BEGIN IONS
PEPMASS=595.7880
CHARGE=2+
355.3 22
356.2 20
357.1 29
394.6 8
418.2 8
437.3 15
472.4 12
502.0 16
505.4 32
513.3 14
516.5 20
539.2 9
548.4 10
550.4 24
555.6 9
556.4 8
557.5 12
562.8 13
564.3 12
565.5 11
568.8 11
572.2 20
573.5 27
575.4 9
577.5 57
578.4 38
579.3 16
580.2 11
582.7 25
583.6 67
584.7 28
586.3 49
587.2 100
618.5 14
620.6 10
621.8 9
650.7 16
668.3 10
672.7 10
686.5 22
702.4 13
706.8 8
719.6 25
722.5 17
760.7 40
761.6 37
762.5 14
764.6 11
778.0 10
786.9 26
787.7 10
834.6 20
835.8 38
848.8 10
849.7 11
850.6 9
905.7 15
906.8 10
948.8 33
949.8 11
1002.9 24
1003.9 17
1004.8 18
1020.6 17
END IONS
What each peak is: y4 (505.4); y5 (618.5); y6 (719.6); y7 (834.6); y7++ (418.2); y8 (905.7); y9 (1020.6); b5 (472.4); b6 (573.5); b7 (686.5); b8 (849.7); b9 (948.8); parent-H2O++ (587.2); y8 iso1 (906.8); b9 iso1 (949.8)
Peptide matches:
  GLDADTLYVSH - 0.99
Mods: none
Calculated mass: 1189.5615 Da
Precursor mass error: -0.1 ppm
Measured neutral mass: 1189.561 Da
Peptide ends: one end was not made by the enzyme
Order not fixed by the main ion series: G1-L2, S10-H11

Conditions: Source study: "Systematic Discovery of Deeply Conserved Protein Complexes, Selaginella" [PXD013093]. The sample under study is from Selaginella moellendorffii. Recorded for this sample: run type: fraction series; material: green tissue; extract: native protein extract, size exclusion chromatography; fraction: SEC fraction 03. Proteins were digested with trypsin. Instrument for these spectra: Orbitrap Fusion Lumos. The fragment scans are low resolution (about ±0.5 m/z).